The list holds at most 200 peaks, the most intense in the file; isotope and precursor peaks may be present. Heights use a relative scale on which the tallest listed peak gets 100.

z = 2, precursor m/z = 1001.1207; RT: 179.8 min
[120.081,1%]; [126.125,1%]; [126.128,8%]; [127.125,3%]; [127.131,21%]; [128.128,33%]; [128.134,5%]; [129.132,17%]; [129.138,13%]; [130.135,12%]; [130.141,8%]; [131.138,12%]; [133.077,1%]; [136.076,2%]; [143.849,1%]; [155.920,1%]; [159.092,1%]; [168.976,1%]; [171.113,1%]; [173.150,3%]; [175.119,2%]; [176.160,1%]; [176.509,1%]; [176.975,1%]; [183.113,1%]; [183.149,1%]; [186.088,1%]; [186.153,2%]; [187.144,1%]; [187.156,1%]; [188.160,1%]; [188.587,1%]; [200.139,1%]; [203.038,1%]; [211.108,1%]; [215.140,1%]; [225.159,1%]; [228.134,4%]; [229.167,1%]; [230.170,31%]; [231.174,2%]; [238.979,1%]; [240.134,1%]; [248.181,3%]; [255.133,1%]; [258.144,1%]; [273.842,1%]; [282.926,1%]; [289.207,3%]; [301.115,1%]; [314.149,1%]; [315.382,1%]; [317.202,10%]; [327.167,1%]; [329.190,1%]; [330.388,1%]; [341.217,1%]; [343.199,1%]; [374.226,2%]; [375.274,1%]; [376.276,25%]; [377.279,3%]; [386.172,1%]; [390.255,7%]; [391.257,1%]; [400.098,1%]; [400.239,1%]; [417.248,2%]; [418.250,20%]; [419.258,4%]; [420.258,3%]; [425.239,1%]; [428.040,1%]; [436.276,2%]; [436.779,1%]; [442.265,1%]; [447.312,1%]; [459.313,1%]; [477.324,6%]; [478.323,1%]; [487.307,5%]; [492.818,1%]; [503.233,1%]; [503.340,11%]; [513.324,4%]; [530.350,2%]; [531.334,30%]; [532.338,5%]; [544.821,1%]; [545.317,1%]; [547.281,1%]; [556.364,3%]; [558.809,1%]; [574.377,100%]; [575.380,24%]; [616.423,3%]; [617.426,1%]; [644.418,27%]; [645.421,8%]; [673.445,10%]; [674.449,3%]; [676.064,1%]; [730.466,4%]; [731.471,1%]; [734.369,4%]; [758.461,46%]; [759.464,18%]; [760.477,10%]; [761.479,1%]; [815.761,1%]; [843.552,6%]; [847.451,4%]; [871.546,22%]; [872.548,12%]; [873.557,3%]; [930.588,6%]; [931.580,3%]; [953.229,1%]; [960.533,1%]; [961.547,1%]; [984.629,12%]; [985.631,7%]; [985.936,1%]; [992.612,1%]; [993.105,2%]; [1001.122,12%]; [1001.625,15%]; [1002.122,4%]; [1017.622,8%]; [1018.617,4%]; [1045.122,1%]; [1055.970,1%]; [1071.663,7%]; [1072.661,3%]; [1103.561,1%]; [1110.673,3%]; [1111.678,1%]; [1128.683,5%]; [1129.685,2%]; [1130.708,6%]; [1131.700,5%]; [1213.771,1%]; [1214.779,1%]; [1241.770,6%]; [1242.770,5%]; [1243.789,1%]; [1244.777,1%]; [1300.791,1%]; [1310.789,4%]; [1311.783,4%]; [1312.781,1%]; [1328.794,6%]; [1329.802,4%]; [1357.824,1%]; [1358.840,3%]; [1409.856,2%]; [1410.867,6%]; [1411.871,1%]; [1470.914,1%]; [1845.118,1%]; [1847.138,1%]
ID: (+229.16)-STLLNILSGLSVPTK(+229.16)
Estimated probability: 99%
Elemental formula: C85[13C]8H163N19[15N]2O26; Calculated monoisotopic mass: 2000.2287 Da; Precursor error: -0.9 ppm; Explained intensity: 88%; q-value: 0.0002; Protein match: ABC-type organic anion transporter ABCA8 (ABCA8, O94911); Protein's organism: Homo sapiens
Explained peaks:
126.125  tag reporter
126.128  tag reporter
127.125  tag reporter
127.131  tag reporter
128.128  tag reporter
128.134  tag reporter
129.132  tag reporter
129.138  tag reporter
130.135  tag reporter
130.141  tag reporter
131.138  tag reporter
171.113  int. GL
187.144  int. TL-CO
200.139  int. LN-CO
215.140  int. TL
228.134  int. LN
230.170  intact tag
231.174  intact tag isotope
240.134  int. LSG-H2O
258.144  int. LSG
289.207  a1
317.202  b1
341.217  int. LLN
376.276  y1
377.279  y1 isotope
390.255  a2
391.257  a2 isotope
400.239  b2-H2O
418.250  b2
419.258  b2 isotope
442.265  int. TLLN
459.313  y2-H2O
477.324  y2
478.323  y2 isotope
503.340  a3
513.324  b3-H2O
531.334  b3
532.338  b3 isotope
556.364  y3-H2O
574.377  y3
575.380  y3 isotope
616.423  a4
617.426  a4 isotope
644.418  b4
645.421  b4 isotope
673.445  y4
674.449  y4 isotope
730.466  a5
731.471  a5 isotope
758.461  b5
759.464  b5 isotope
760.477  y5
761.479  y5 isotope
843.552  a6
871.546  b6
872.548  b6 isotope
873.557  b6 2nd isotope
930.588  y7
984.629  b7
985.631  b7 isotope
992.612  parent-NH3++
1001.122  parent++
1001.625  parent++ isotope
1002.122  parent++ 2nd isotope
1017.622  y8
1018.617  y8 isotope
1071.663  b8
1072.661  b8 isotope
1110.673  b9-H2O
1111.678  b9-H2O isotope
1128.683  b9
1129.685  b9 isotope
1130.708  y9
1213.771  a10
1214.779  a10 isotope
1241.770  b10
1242.770  b10 isotope
1243.789  y10
1310.789  b11-H2O
1311.783  b11-H2O isotope
1312.781  b11-H2O 2nd isotope
1328.794  b11
1329.802  b11 isotope
1357.824  y11
1409.856  b12-H2O
1470.914  y12

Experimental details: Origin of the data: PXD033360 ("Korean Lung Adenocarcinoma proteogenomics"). Derived from Homo sapiens. Proteins were digested with trypsin. MS instrument: Q Exactive | fragmentation: HCD.